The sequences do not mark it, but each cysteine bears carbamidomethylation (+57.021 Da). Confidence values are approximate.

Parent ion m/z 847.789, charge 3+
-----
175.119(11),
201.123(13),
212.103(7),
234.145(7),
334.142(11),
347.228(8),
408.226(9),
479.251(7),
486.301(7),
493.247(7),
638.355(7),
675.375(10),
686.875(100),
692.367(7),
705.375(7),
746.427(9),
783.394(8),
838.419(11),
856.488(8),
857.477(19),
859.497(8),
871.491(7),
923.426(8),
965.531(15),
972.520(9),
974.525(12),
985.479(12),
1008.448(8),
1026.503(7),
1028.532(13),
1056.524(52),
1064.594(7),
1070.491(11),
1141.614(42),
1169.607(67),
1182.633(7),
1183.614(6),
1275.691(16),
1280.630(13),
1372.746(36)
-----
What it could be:
1. AANRVYYFAIPPNVFLDTAASIK: highly likely
PTMs: none
Chemical formula: C120H181N29O32
Monoisotopic mass: 2540.3427 Da
Bond coverage: 9 of 22
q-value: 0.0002
Taxon: Ectocarpus siliculosus
Ion assignments: 347.228 is y3; 705.375 is y7; 965.531 is y9; 1064.594 is y10; 1275.691 is y12; 638.355 is y12^2; 1372.746 is y13; 686.875 is y13^2; 838.419 is b7; 985.479 is b8; 493.247 is b8^2; 1056.524 is b9; 1169.607 is b10; 201.123 is y4-NH3^2; 1028.532 is a9; 1141.614 is a10; 212.103 is internal PN; 408.226 is internal PPNV

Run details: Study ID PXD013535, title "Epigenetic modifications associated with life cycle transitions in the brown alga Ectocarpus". Organism: Ectocarpus siliculosus. Experimental condition: strain: Ec32; material: histones from isolated nuclei; extract: acid-extracted histones, SDS-PAGE gel band, protease digest. Digestion was done with trypsin. Instrument and fragmentation method: Q Exactive HF-X, HCD.